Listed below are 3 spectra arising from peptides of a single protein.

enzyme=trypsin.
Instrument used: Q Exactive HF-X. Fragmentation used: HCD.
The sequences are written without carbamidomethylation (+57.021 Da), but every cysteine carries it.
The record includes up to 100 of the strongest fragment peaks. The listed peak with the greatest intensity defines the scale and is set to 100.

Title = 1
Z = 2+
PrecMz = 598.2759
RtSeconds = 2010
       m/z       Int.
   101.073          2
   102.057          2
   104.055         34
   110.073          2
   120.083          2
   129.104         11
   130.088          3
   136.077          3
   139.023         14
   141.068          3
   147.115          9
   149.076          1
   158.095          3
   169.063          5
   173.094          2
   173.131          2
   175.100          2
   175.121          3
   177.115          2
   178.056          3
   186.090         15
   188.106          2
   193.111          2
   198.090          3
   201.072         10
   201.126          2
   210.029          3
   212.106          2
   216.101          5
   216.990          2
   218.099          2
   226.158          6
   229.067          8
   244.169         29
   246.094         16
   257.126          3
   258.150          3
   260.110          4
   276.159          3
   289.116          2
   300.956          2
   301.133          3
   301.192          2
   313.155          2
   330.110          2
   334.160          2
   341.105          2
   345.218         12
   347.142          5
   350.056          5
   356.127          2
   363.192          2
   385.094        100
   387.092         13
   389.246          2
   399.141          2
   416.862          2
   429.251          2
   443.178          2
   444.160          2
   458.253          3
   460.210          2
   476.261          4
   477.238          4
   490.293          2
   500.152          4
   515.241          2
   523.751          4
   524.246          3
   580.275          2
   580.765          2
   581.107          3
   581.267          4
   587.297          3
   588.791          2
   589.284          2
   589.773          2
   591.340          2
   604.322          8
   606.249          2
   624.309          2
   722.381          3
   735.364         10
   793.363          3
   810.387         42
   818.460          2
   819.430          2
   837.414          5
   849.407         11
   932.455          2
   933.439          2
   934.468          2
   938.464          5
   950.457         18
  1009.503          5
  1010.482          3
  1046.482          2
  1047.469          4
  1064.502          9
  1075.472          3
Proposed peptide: MNTNMQMTPK (0.99)
Fragment annotation: imm M (104.055) | y2 (244.169) | y8 (950.457) | b2 (246.094) | y3 (345.218) | y1-H2O (129.104) | y7 (849.407) | y6 (735.364) | y1 (147.115) | y9 (1064.502) | b2-NH3 (229.067) | y5 (604.322) | y2-H2O (226.158) | b3 (347.142) | y4 (476.261) | y9-NH3 (1047.469) | y9-H2O++ (523.751) | y1-NH3 (130.088) | y9-NH3++ (524.246) | y5-NH3 (587.297) | y4-H2O (458.253) | y8-H2O (932.455) | y9-H2O (1046.482) | b4-NH3 (444.160) | a2 (218.099) | y8-NH3 (933.439) | imm Q (101.073) | b4-H2O (443.178)
Likely co-fragmented peptide: ANATDMTTIEK/2 at m/z 597.80, with b2 (186.090) | b3 (257.126) | y2 (276.159) | y3 (389.246) | y4 (490.293) | y5 (591.340) | y6 (722.381) | y7 (837.414) | y8 (938.464) | y9 (1009.503)

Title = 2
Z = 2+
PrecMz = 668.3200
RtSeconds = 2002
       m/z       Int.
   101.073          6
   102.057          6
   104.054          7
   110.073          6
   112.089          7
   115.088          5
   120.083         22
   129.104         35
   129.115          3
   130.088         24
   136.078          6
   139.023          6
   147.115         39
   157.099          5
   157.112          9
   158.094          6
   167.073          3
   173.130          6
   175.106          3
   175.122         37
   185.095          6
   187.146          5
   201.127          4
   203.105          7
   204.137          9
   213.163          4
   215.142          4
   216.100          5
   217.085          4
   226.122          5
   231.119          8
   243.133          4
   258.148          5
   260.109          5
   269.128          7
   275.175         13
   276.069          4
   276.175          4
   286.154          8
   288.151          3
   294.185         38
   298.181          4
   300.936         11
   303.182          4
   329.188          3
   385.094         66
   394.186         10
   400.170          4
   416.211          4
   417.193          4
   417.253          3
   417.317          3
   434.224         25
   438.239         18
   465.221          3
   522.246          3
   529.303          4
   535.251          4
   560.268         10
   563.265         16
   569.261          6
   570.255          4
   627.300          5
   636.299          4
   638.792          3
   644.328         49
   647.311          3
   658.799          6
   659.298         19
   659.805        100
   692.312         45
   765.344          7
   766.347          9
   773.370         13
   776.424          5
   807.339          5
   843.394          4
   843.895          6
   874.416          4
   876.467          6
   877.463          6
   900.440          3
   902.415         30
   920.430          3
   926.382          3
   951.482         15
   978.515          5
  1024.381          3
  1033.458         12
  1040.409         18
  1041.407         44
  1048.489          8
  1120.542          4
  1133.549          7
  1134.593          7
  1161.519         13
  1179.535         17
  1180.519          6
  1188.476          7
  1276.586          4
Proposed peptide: RMQLDEEMQR (0.99)
Fragment annotation: p-NH3++ (659.805) | b5 (644.328) | y5 (692.312) | y1 (175.122) | b7 (902.415) | y3 (434.224) | y9 (1179.535) | y4 (563.265) | b9 (1161.519) | b6 (773.370) | b8 (1033.458) | y1-H2O (157.112) | y8 (1048.489) | y2-NH3 (286.154) | imm R-NH3 (112.089) | imm M (104.054) | y1-NH3 (158.094) | imm Q (101.073) | imm E (102.057) | y6 (807.339) | b5-NH3 (627.300) | a7 (874.416) | y2 (303.182) | b4 (529.303) | b3 (416.211) | y3-NH3 (417.193) | y7 (920.430) | a1 (129.115) | b2 (288.151)

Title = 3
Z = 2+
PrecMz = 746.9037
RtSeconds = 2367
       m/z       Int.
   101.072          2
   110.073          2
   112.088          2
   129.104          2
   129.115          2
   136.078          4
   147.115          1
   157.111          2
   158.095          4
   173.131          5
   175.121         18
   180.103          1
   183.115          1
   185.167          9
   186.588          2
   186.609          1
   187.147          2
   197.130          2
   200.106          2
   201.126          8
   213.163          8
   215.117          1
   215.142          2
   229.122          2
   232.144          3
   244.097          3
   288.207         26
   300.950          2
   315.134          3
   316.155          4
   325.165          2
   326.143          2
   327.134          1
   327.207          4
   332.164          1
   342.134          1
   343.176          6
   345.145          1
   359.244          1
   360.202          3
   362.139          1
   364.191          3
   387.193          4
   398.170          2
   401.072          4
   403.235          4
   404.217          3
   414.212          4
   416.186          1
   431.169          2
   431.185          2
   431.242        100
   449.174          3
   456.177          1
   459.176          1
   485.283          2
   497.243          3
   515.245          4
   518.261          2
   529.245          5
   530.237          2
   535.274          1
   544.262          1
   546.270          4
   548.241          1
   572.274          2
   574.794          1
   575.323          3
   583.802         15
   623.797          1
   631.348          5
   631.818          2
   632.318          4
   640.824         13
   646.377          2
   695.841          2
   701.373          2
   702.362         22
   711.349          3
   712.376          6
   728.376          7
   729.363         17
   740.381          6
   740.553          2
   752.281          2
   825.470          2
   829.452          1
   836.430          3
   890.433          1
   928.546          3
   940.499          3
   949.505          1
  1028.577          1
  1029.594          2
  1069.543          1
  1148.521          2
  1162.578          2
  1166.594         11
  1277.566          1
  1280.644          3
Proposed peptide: LVNPEDIHSEAIR (0.99)
Fragment annotation: y2 (288.207) | y1 (175.121) | y10++ (583.802) | y11++ (640.824) | y10 (1166.594) | a2 (185.167) | b2 (213.163) | b3 (327.207) | y1-NH3 (158.095) | y5 (575.323) | y11 (1280.644) | y8 (940.499) | y7 (825.470) | imm R-NH3 (112.088) | y11-H2O++ (631.818) | y1-H2O (157.111) | imm H (110.073) | imm R (129.115) | y9++ (535.274) | internal NPED (456.177) | y10-H2O++ (574.794) | y9 (1069.543) | y3 (359.244) | internal PED (342.134)

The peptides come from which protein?
ATP-dependent protease ATPase subunit HslU (hslU, A0AAW9K418, Carnobacterium maltaromaticum).

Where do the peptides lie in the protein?
MNTNMQMTPK (1-10), RMQLDEEMQR (40-49), LVNPEDIHSEAIR (262-274).

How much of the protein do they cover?
7% coverage, from 33 of 471 residues.